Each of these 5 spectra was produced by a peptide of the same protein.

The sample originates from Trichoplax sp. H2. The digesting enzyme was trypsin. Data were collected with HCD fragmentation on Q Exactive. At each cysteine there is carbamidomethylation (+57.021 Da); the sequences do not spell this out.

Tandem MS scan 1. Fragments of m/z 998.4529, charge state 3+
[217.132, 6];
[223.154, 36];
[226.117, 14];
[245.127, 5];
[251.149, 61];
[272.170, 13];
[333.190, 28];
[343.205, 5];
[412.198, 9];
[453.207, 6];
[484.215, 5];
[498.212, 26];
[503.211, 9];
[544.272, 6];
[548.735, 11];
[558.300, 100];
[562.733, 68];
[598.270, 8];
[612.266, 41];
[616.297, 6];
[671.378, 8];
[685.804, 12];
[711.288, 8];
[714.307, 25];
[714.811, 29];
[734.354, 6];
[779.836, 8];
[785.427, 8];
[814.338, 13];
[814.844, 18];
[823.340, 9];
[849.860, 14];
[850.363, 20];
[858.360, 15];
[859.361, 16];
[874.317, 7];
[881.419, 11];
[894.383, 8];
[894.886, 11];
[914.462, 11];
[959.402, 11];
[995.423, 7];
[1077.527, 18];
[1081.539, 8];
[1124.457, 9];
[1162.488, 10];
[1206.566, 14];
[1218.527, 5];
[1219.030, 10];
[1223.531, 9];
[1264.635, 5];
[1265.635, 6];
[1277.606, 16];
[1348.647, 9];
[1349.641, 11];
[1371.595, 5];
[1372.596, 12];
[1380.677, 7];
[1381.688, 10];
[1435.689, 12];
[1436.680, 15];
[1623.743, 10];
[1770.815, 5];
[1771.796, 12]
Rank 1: HLSDEEFHEVFGMSAAEYENLPQWK (prob. 0.99)
Matched peaks: y4 (558.300); b9²⁺ (562.733); b2 (251.149); b10²⁺ (612.266); a2 (223.154); b12²⁺ isotope (714.811); y2 (333.190); b8²⁺ (498.212); b12²⁺ (714.307); b15-H2O²⁺ isotope (850.363); y8 (1077.527); b14-H2O²⁺ isotope (814.844); b7 isotope (859.361); y10 (1277.606); b7 (858.360); b15-H2O²⁺ (849.860); int(PQ) (226.117); y9 (1206.566); b14-H2O²⁺ (814.338); b11²⁺ (685.804); y12 (1435.689); b16²⁺ isotope (894.886); y11 isotope (1349.641); y7 (914.462); y14 (1623.743); b21²⁺ isotope (1219.030); b10 (1223.531); b9 (1124.457); int(PQW) (412.198); y11 (1348.647); b14²⁺ (823.340); b6 (711.288); y6 (785.427); b13²⁺ (779.836); y5 (671.378); b16²⁺ (894.383); b8 (995.423); b4 (453.207); b21²⁺ (1218.527); y15 (1770.815)

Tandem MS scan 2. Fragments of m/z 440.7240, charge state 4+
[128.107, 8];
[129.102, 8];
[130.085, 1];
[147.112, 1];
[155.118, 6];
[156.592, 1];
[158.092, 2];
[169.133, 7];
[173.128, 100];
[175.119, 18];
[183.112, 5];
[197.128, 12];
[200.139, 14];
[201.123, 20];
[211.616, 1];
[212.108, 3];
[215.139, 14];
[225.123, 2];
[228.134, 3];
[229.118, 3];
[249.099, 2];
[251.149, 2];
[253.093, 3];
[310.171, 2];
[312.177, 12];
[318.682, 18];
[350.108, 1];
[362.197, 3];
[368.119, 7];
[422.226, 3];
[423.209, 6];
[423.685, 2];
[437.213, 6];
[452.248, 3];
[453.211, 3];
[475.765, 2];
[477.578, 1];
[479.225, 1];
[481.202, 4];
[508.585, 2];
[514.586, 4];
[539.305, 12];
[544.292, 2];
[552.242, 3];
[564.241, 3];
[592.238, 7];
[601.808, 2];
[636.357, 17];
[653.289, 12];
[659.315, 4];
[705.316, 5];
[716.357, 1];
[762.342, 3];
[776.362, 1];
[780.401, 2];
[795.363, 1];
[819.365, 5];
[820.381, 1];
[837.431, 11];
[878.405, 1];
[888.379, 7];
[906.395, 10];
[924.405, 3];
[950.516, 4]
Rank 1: TVELDDHLGGSPVQHR (prob. 0.99)
Matched peaks: a2 (173.128); b2 (201.123); y5²⁺ (318.682); y1 (175.119); y5 (636.357); int(VQ-CO) (200.139); int(PV) (197.128); y2 (312.177); y4 (539.305); y8 (837.431); int(DDH) (368.119); int(PV-CO) (169.133); y3-NH3 (423.209); b2-H2O (183.112); y12²⁺ (659.315); int(LDDH) (481.202); y9 (950.516); y3-H2O (422.226); int(DH) (253.093); int(VE) (229.118); y6²⁺ (362.197); int(VQ) (228.134); y3-NH3²⁺ (212.108); y5-NH3²⁺ (310.171); y11²⁺ (601.808); y9²⁺ (475.765); y10²⁺ (544.292); int(HL) (251.149); y1-NH3 (158.092); y2²⁺ (156.592); y13³⁺ (477.578)

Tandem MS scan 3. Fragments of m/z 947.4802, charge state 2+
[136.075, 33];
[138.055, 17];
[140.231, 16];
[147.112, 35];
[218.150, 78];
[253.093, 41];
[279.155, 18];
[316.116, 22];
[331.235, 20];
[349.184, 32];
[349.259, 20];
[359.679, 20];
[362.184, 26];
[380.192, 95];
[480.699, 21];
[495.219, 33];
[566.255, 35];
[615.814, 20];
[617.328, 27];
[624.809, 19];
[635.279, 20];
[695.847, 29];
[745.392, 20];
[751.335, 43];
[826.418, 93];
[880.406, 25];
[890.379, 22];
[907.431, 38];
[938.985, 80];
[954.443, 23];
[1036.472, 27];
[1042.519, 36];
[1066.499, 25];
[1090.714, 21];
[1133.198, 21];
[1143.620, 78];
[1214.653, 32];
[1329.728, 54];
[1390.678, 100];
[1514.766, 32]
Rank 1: ELHDANAGVELVDEALAK (prob. 0.99)
Matched peaks: b3 (380.192); y16²⁺ (826.418); y11 (1143.620); y2 (218.150); b7 (751.335); int(HD) (253.093); b9 (907.431); y1 (147.112); b5 (566.255); b4 (495.219); y12 (1214.653); y15 (1514.766); b10 (1036.472); b3-H2O (362.184); int(DEA) (316.116); y3 (331.235); b12-H2O²⁺ (615.814); b12²⁺ (624.809)

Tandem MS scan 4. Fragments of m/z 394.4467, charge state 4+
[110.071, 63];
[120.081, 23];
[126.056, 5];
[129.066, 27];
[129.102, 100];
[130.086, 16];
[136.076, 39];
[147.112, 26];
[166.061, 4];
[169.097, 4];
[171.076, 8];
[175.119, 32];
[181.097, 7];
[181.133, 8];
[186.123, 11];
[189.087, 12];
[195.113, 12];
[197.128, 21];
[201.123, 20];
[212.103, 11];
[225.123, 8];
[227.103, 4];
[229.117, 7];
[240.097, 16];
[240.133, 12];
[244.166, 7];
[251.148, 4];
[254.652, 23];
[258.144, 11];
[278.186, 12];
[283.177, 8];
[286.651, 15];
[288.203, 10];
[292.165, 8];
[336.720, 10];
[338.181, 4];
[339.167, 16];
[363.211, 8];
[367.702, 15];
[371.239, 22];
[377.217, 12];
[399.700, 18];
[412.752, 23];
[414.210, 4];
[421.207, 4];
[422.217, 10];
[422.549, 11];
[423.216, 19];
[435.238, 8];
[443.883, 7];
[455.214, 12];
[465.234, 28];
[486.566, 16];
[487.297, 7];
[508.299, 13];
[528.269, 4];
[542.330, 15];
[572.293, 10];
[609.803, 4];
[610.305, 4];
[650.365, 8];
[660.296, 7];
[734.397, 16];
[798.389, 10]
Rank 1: VEQYKEPEHM[Oxidation]LR (prob. 0.99)
Matched peaks: imm. H (110.071); imm. Y (136.076); y1 (175.119); y4-CH4SO²⁺ (254.652); y3-CH4SO (371.239); a2 (201.123); y6²⁺ (399.700); y6-CH4SO (734.397); b3-H2O (339.167); y4²⁺ (286.651); y6-CH4SO²⁺ (367.702); y4-CH4SO (508.299); y7-H2O²⁺ (455.214); y4 (572.293); y6 (798.389); y2 (288.203); y3 (435.238); b2 (229.117); y8²⁺ (528.269); y9²⁺ isotope (610.305); int(YKE) (421.207); y9²⁺ (609.803)

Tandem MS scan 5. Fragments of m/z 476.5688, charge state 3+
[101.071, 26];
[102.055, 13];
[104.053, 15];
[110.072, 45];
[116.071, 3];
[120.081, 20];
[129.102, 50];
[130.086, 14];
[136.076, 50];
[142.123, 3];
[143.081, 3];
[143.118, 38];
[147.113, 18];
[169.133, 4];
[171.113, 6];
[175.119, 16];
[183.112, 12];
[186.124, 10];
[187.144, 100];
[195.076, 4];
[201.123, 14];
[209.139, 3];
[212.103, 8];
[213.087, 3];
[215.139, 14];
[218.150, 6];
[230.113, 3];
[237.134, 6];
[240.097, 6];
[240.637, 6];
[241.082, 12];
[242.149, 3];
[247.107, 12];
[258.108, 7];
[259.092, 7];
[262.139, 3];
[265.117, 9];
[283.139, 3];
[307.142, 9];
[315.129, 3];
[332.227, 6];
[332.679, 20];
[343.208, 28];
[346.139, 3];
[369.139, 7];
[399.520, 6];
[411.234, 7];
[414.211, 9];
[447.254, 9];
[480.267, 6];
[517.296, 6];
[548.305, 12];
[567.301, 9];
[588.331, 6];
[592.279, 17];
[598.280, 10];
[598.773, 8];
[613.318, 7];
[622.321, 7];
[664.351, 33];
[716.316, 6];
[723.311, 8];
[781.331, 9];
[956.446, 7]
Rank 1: TLQEEYPSHPAR (prob. 0.99)
Matched peaks: a2 (187.144); imm. Y (136.076); imm. H (110.072); y6 (664.351); y3 (343.208); imm. Q (101.071); y6²⁺ (332.679); y1 (175.119); b2 (215.139); imm. E (102.055); int(EE-H2O) (241.082); y10-H2O²⁺ (598.280); y7²⁺ (414.211); y5 (567.301); y10-NH3²⁺ (598.773); int(EE) (259.092); int(QE) (258.108); y4 (480.267); y4²⁺ (240.637); int(QE-H2O) (240.097); int(LQ) (242.149); int(QE-CO) (230.113)

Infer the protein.
HP domain-containing protein (TRIADDRAFT_54421, B3RRZ6, Trichoplax adhaerens).

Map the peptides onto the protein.
TVELDDHLGGSPVQHR (104-119), VEQYKEPEHMLR (496-507), TLQEEYPSHPAR (632-643), ELHDANAGVELVDEALAK (755-772), HLSDEEFHEVFGMSAAEYENLPQWK (799-823).

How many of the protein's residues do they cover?
83 of 834 residues covered (10%).